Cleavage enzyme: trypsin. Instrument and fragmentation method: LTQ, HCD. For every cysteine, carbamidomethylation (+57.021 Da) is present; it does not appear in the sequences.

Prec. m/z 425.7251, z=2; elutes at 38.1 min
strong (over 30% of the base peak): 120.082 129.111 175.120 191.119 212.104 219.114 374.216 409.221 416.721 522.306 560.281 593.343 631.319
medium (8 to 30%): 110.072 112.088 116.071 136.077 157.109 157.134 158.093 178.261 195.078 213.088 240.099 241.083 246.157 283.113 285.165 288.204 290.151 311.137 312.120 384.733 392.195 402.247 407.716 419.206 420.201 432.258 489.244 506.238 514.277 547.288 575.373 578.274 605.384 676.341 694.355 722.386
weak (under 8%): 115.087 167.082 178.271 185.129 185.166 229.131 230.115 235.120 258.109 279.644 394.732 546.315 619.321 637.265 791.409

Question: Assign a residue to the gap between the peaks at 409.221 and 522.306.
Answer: Difference 113.085, in line with leucine or isoleucine (L/I) (residue mass 113.084).

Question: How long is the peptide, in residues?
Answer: Its length is 7 residues.

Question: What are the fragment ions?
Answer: imm R-NH3 (112.09); imm Y (136.08); y_1-H2O (157.11); y_1-NH3 (158.09); y_1 (175.12); y_2-NH3 (229.13); a_2 (230.12); b_2-H2O (240.10); b_2-NH3 (241.08); y_2 (246.16); b_2 (258.11); b_3-H2O (311.14); b_3-NH3 (312.12); y_3-NH3 (392.20); y_3 (409.22); precursor-H2O++ (416.72); y_4 (522.31); y_5 (593.34); y_6 (722.39)

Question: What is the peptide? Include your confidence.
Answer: QEAIYAR, secure, 99%
Another precursor seems to contribute: RFDSLGR, charge 2, m/z 425.73; its peaks: b_3 (419.21); y_4 (432.26); b_4 (506.24); y_5 (547.29); b_5 (619.32); b_6 (676.34); y_6 (694.36)